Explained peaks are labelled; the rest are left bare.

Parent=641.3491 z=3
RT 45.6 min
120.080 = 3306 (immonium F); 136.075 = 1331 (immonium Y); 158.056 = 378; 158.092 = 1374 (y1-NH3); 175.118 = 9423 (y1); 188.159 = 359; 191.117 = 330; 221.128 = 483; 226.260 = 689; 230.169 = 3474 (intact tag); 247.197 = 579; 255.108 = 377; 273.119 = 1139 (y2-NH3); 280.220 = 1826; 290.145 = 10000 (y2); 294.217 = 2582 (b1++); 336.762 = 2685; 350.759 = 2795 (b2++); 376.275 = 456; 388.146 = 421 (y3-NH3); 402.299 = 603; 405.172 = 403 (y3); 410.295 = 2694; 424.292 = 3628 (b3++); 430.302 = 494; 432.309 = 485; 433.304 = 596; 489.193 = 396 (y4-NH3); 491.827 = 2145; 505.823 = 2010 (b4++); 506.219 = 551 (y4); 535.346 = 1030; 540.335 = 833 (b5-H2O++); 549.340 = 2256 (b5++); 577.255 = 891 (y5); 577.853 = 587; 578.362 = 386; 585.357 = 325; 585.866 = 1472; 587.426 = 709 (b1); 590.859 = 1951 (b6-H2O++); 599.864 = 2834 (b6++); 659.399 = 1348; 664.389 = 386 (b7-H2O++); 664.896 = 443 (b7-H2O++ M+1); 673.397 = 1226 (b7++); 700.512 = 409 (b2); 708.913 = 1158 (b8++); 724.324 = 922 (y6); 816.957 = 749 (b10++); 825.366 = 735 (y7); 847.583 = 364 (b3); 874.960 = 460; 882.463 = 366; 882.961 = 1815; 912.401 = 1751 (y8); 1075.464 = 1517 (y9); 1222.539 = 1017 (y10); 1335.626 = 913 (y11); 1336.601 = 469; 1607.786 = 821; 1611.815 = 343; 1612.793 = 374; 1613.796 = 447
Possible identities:
#1 [TMT6plex]-K[TMT6plex]LFYSTFATDDR (confidence 0.99)
Chemical formula: C83[13C]8H138N18[15N]2O25
Calculated monoisotopic mass: 1921.0351 Da
Mass error: -5.0 ppm
Matched intensity: 72%
Backbone bonds with an ion: 11 of 11
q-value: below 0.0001
Protein match: Enoyl-CoA hydratase, mitochondrial (ECHS1, P30084)
Protein positions: 261-272
Species: Homo sapiens
Observed mass: 1921.025 Da
Residues the ladder does not order: none

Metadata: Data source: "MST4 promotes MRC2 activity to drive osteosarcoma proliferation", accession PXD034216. Sample species: Homo sapiens. Experimental condition: strain: SaOS-2; material: osteosarcoma cells; tmt mix: MST4 overexpression and empty vector control, three replicates each. The protein sample was treated with trypsin for digestion. Acquisition details: instrument Orbitrap Fusion, fragmentation HCD.